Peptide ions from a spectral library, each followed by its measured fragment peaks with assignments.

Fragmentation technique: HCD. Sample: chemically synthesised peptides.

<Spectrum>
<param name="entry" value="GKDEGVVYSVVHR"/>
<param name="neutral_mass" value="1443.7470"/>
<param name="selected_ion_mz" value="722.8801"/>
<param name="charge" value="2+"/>
<mz>120.0802 129.1023 130.0855 133.0426 136.0752 147.1129 175.1192 186.1238 193.0970 199.1800 216.1330 221.0920 227.1739 229.0934 234.1448 240.1338 243.1337 249.1222 258.1446 276.1565 277.1178 283.1401 288.2019 289.1548 301.1504 302.0979 312.1773 334.1757 350.1322 381.2124 389.2396 401.1663 411.2430 412.1801 419.2635 430.1898 435.2216 447.2606 463.2217 502.3266 544.2791 545.2795 558.2870 568.2704 576.3042 584.2899 586.2822 597.3452 657.3503 681.8312 690.3531 705.3543 707.3363 713.8623 714.3738 760.4103 859.4794 940.4811 958.5450 1015.5664 1068.5591 1140.5493 1144.6119 1259.6459</mz>
<RelativeIntensity>0.09 0.45 0.05 0.04 0.06 0.15 0.18 0.12 0.04 0.06 0.03 0.29 0.05 0.06 0.08 0.09 0.05 0.04 0.20 0.35 0.07 0.07 0.04 0.07 0.10 0.07 0.05 1.00 0.06 0.04 0.38 0.08 0.05 0.05 0.07 0.04 0.04 0.15 0.17 0.11 0.04 0.06 0.09 0.03 0.06 0.06 0.08 0.13 0.03 0.04 0.12 0.04 0.04 0.12 0.26 0.33 0.45 0.21 0.13 0.24 0.06 0.06 0.13 0.22</RelativeIntensity>
<ann>"" "" "" "" "imm. Y" "" "y(1)" "b(2)" "" "" "" "" "" "" "" "" "" "" "" "" "" "b(3)-18" "" "" "b(3)" "int. DEG" "y(2)" "b(7)-18(2+)" "" "" "" "int. DEGV" "y(3)" "b(4)-18" "" "b(4)" "" "" "" "" "" "" "b(11)-18(2+)" "b(6)-18" "" "" "b(6)" "y(5)" "" "" "" "" "" "" "parent-17(2+)" "y(6)" "y(7)" "" "y(8)" "y(9)" "" "" "y(10)" "y(11)"</ann>
</Spectrum>
Estimated confidence: 0.99

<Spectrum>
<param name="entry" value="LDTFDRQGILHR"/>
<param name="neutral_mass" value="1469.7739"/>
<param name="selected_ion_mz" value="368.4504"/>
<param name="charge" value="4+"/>
<mz>110.0715 120.0810 126.0552 129.0662 129.1025 144.0657 147.1129 156.5927 157.1336 171.0766 175.1191 183.1129 183.1494 189.0871 199.0714 201.1234 213.1349 217.0819 221.1285 229.1183 294.1664 295.1497 312.1779 345.1913 345.7031 381.2121 395.7124 401.6771 404.2222 408.8902 414.8946 418.2226 419.2001 425.2621 427.5566 431.7544 431.8988 440.2674 441.5581 447.2338 453.2344 460.7652 489.2683 496.2834 497.7809 538.3467 541.3000 562.3099 562.8031 571.3151 595.3686 604.2820 621.8386 626.8304 679.3406 689.3792 705.3239 717.3708 723.4286 807.4370 818.4177 820.3470 933.4439 967.5135</mz>
<RelativeIntensity>0.04 0.13 0.02 0.03 0.06 0.15 0.02 0.03 0.04 0.03 0.18 0.06 0.01 0.20 0.02 0.07 0.05 0.08 0.12 0.05 0.01 0.02 0.16 0.02 0.03 0.05 0.04 0.01 0.04 0.02 0.04 0.03 0.02 0.32 0.01 0.03 0.05 0.17 0.02 0.06 0.02 0.01 0.08 0.04 0.49 0.03 0.02 0.03 0.12 1.00 0.05 0.02 0.06 0.04 0.03 0.01 0.04 0.02 0.02 0.02 0.01 0.05 0.02 0.02</RelativeIntensity>
<ann>"imm. H" "imm. F" "" "" "" "" "" "y(2)(2+)" "" "" "y(1)" "" "" "int. DT-28" "int. DT-18" "a(2)" "y(3)(2+)" "int. DT" "" "b(2)" "y(2)-18" "y(2)-17" "y(2)" "" "" "y(9)(3+)" "" "" "" "" "y(10)(3+)" "" "" "y(3)" "" "y(7)-17(2+)" "" "y(7)(2+)" "" "" "y(11)(3+)" "" "y(8)-17(2+)" "" "y(8)(2+)" "y(4)" "" "y(9)-18(2+)" "y(9)-17(2+)" "y(9)(2+)" "y(5)" "" "y(10)(2+)" "" "" "" "" "" "y(6)" "" "" "" "b(8)" ""</ann>
</Spectrum>
Estimated confidence: 0.99

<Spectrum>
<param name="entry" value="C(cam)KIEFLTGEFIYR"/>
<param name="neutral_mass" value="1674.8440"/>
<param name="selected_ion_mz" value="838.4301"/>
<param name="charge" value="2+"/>
<mz>129.1022 133.0430 175.1187 178.0643 244.1118 249.1231 270.1809 271.1217 272.1051 276.1653 289.1322 321.1552 329.1271 338.1832 368.1378 384.2065 385.1930 389.2512 390.2018 394.1540 396.1527 399.2232 402.2180 412.1637 414.1636 430.1749 531.2606 549.2495 550.2545 552.3140 553.3140 559.2334 560.2292 577.2397 598.3375 632.2947 639.3455 661.2995 678.3342 727.3831 758.4147 784.3969 791.4100 802.4074 803.4114 829.4306 829.9219 885.4451 965.4721 966.4740 998.5283 1096.5114 1097.5151 1098.5176 1145.6003 1243.5808 1244.5848 1245.5854 1256.6211 1274.6409 1344.6301 1345.6382 1346.6307 1387.7255</mz>
<RelativeIntensity>1.00 0.11 0.24 0.05 0.05 0.08 0.08 0.29 0.33 0.07 0.54 0.05 0.12 0.04 0.17 0.11 0.05 0.05 0.06 0.10 0.05 0.06 0.51 0.12 0.06 0.23 0.14 0.07 0.07 0.05 0.05 0.05 0.07 0.07 0.13 0.06 0.18 0.05 0.06 0.05 0.05 0.30 0.07 0.27 0.29 0.06 0.07 0.56 0.31 0.48 0.52 0.19 0.31 0.48 0.56 0.11 0.23 0.38 0.09 0.85 0.05 0.12 0.25 0.69</RelativeIntensity>
<ann>"" "a(1)" "y(1)" "" "" "" "" "b(2)-18" "b(2)-17" "" "b(2)" "y(2)-17" "" "y(2)" "" "b(3)-18" "b(3)-17" "" "int. IEF" "" "" "" "b(3)" "" "" "" "b(4)" "" "" "" "" "" "" "" "y(4)" "" "" "b(5)-17" "b(5)" "y(5)" "y(12)(2+)" "y(6)" "b(6)" "" "" "parent-18(2+)" "parent-17(2+)" "y(7)" "" "" "y(8)" "" "" "" "y(9)" "" "" "" "y(10)-18" "y(10)" "" "" "" "y(11)"</ann>
</Spectrum>
Estimated confidence: 0.99

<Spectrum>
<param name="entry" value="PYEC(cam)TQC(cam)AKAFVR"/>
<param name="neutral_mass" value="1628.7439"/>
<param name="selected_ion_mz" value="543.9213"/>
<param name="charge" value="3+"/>
<mz>129.0659 129.1023 133.0430 136.0758 173.0918 175.1189 230.1155 233.1283 234.0911 244.0755 258.0905 261.1233 262.0855 265.1181 272.0695 274.1871 280.1646 286.1767 290.0802 293.1131 300.1198 310.6982 371.1745 372.1360 373.1164 390.1657 421.2549 424.6633 426.2321 453.1444 481.2549 481.7506 490.2612 492.2925 531.7761 538.2499 540.7842 550.1915 557.7773 611.7973 612.2866 620.3885 620.7994 630.8080 633.2328 667.8045 668.2812 676.3160 685.3207 691.4243 712.3439 748.8426 749.3452 757.8508 758.3416 766.8527 779.2979 834.4291 851.4557 962.4837 979.5154 1063.5422 1080.5605 1240.5920</mz>
<RelativeIntensity>0.06 0.21 0.14 0.28 0.05 0.26 0.06 1.00 0.04 0.04 0.23 0.29 0.06 0.14 0.07 0.08 0.07 0.05 0.09 0.13 0.04 0.05 0.33 0.04 0.04 0.15 0.25 0.04 0.10 0.07 0.08 0.10 0.07 0.58 0.05 0.04 0.31 0.07 0.04 0.06 0.13 0.36 0.79 0.03 0.03 0.05 0.06 0.47 0.96 0.36 0.03 0.04 0.05 0.04 0.09 0.98 0.04 0.04 0.55 0.07 0.26 0.03 0.26 0.12</RelativeIntensity>
<ann>"" "" "imm. C(cam)" "imm. Y" "" "y(1)" "int. TQ" "a(2)" "int. C(cam)T-28" "int. C(cam)T-18" "" "b(2)" "int. C(cam)T" "int. YE-28" "int. EC(cam)-18" "y(2)" "" "" "int. EC(cam)" "int. YE" "" "y(5)(2+)" "" "" "" "b(3)" "y(3)" "" "y(7)(2+)" "int. YEC(cam)" "" "y(8)-17(2+)" "y(8)(2+)" "y(4)" "y(9)-18(2+)" "parent-17(3+)" "y(9)(2+)" "b(4)" "" "y(10)-18(2+)" "y(10)-17(2+)" "y(5)" "y(10)(2+)" "" "b(5)-18" "" "" "y(11)-18(2+)" "y(11)(2+)" "y(6)" "" "" "" "y(12)-18(2+)" "y(12)-17(2+)" "y(12)(2+)" "b(6)" "y(7)-17" "y(7)" "y(8)-17" "y(8)" "y(9)-17" "y(9)" "y(10)"</ann>
</Spectrum>
Estimated confidence: 0.99

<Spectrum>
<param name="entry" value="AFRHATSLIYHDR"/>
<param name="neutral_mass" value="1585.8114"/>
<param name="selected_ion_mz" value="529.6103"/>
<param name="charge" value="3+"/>
<mz>110.0713 120.0808 129.1022 136.0758 147.1128 155.0814 175.1189 201.1227 214.1059 217.1333 233.1292 256.6396 278.1603 290.1456 292.1590 295.6373 301.1300 319.6799 328.6859 333.6767 342.6829 352.1796 355.1816 359.1916 364.1861 368.1881 375.2139 377.1925 386.1985 402.7096 419.7372 427.2045 428.7423 433.7348 436.2298 442.7396 499.2807 512.2739 520.7669 523.6049 524.2526 527.2299 535.3017 573.2416 583.3112 590.2676 638.3116 672.3138 684.3570 685.3644 703.3517 745.8469 753.3786 771.3881 804.4091 816.4366 829.3430 856.4808 884.4723 903.4698 929.4561 969.5638 997.5515 1004.5160</mz>
<RelativeIntensity>0.09 0.07 0.18 0.14 0.05 0.10 0.28 0.05 0.10 0.08 0.04 0.05 0.13 0.09 0.10 0.15 0.06 0.04 0.04 0.09 0.13 0.09 0.04 0.04 0.06 0.14 0.05 0.36 0.33 0.05 0.10 0.36 0.20 0.19 0.09 0.21 0.05 0.12 0.04 0.08 0.04 0.07 0.10 0.05 0.08 1.00 0.04 0.07 0.04 0.05 0.47 0.15 0.14 0.17 0.13 0.08 0.05 0.12 0.26 0.16 0.05 0.05 0.07 0.04</RelativeIntensity>
<ann>"imm. H" "imm. F" "" "imm. Y" "" "" "y(1)" "int. SL" "y(3)(2+)" "" "" "b(4)(2+)" "" "y(2)" "b(5)(2+)" "y(4)(2+)" "int. YH" "" "" "b(6)-18(2+)" "b(6)(2+)" "y(5)(2+)" "" "" "" "" "b(3)" "b(7)-18(2+)" "b(7)(2+)" "" "" "y(3)" "" "b(8)-18(2+)" "" "b(8)(2+)" "b(9)(2+)" "b(4)" "" "parent-18(3+)" "" "" "" "y(4)-17" "b(5)" "y(4)" "" "" "b(6)" "" "y(5)" "" "b(7)-18" "b(7)" "" "y(6)" "" "a(8)" "b(8)" "y(7)" "" "a(9)" "b(9)" "y(8)"</ann>
</Spectrum>
Estimated confidence: 0.99